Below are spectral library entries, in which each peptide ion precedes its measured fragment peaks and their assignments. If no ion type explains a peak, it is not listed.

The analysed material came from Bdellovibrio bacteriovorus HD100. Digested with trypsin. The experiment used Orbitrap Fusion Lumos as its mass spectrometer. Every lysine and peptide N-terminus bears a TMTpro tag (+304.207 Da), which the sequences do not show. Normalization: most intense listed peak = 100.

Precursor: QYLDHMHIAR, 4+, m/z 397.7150
110.071  47 <imm(H)>
136.076  96 <imm(Y)>
175.119  25 <y1>
223.156  8 <HI-CO internal>
225.099  11 <DH-CO internal>
246.155  31 <y2>
251.150  10 <HI internal>
253.093  39 <DH internal>
269.107  22 <HM internal>
305.214  72 <tag ion>
359.240  30 <y3>
366.177  12 <LDH internal>
382.190  12 <MHI internal>
382.702  52 <y6++>
384.133  12 <DHM internal>
405.280  20 <a1>
431.212  18 <y7-H2O++>
433.272  99 <b1>
440.216  28 <y7++>
496.298  100 <y4>
496.759  17 <y8++>
568.342  12 <a2>
579.310  17 <b2-NH3>
596.335  15 <b2>
627.338  79 <y5>
764.399  27 <y6>
879.422  16 <y7>
How sure: 0.99

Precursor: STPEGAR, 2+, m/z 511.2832
175.119  61 <y1>
229.129  5 <y2-NH3>
246.156  4 <y2>
284.124  14 <PEG internal>
286.151  24 <y3-NH3>
303.178  100 <y3>
305.215  9 <tag ion>
355.163  17 <PEGA internal>
392.247  21 <b1>
465.300  6 <a2>
475.284  16 <b2-H2O>
493.295  72 <b2>
502.278  19 <parent-H2O++>
529.273  41 <y5>
612.308  5 <y6-H2O>
613.295  6 <y6-NH3>
630.322  13 <y6>
691.395  15 <a4>
719.390  49 <b4>
776.411  34 <b5>
How sure: 0.99

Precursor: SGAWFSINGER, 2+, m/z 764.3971
305.214  49 <tag ion>
344.155  16 <y3-NH3>
361.182  21 <y3>
364.249  14 <a1>
392.245  47 <b1>
458.199  48 <y4-NH3>
475.224  36 <y4>
492.308  18 <a3>
520.304  79 <b3>
588.307  19 <y5>
675.340  32 <y6>
678.387  29 <a4>
706.383  100 <b4>
755.388  35 <parent-H2O++>
822.410  38 <y7>
853.453  46 <b5>
922.470  38 <b6-H2O>
940.481  84 <b6>
1008.489  45 <y8>
1035.558  15 <b7-H2O>
1053.564  18 <b7>
1079.522  24 <y9>
1136.541  69 <y10>
1167.604  16 <b8>
How sure: 0.99

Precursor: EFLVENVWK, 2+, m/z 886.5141
305.214  21 <tag ion>
406.260  8 <a1>
434.257  84 <b1>
451.319  77 <y1>
553.326  10 <a2>
581.325  49 <b2>
637.397  100 <y2>
666.417  14 <a3>
694.410  91 <b3>
736.467  28 <y3>
793.476  57 <b4>
850.511  29 <y4>
877.515  9 <parent-H2O++>
878.000  13 <parent-NH3++>
922.517  43 <b5>
979.552  59 <y5>
1008.563  14 <a6>
1036.563  61 <b6>
1078.624  22 <y6>
1135.632  68 <b7>
1191.713  16 <y7>
1321.716  22 <b8>
1338.769  17 <y8>
How sure: 0.99

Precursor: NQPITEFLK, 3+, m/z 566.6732
120.081  11 <imm(F)>
203.102  3 <TE-CO internal>
231.098  7 <TE internal>
294.181  10 <PIT-H2O internal>
305.214  7 <tag ion>
312.191  3 <PIT internal>
378.166  2 <TEF internal>
419.257  18 <b1>
451.319  53 <y1>
519.320  9 <a2>
530.289  5 <b2-NH3>
547.315  100 <b2>
564.403  33 <y2>
644.367  3 <b3>
711.471  14 <y3>
729.457  4 <a4>
757.451  10 <b4>
822.504  1 <y4-H2O>
858.497  2 <b5>
941.562  10 <y5>
969.527  2 <b6-H2O>
987.542  7 <b6>
How sure: 0.99

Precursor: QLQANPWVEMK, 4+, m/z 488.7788
159.091  12 <imm(W)>
256.145  20 <PW-CO internal>
284.139  38 <PW internal>
305.214  20 <tag ion>
405.278  9 <a1>
433.272  100 <b1>
451.319  63 <y1>
529.329  10 <b2-NH3>
546.356  38 <b2>
582.359  48 <y2>
674.415  19 <b3>
693.388  19 <y3-H2O>
711.402  30 <y3>
745.455  11 <b4>
810.471  14 <y4>
859.494  39 <b5>
How sure: 0.99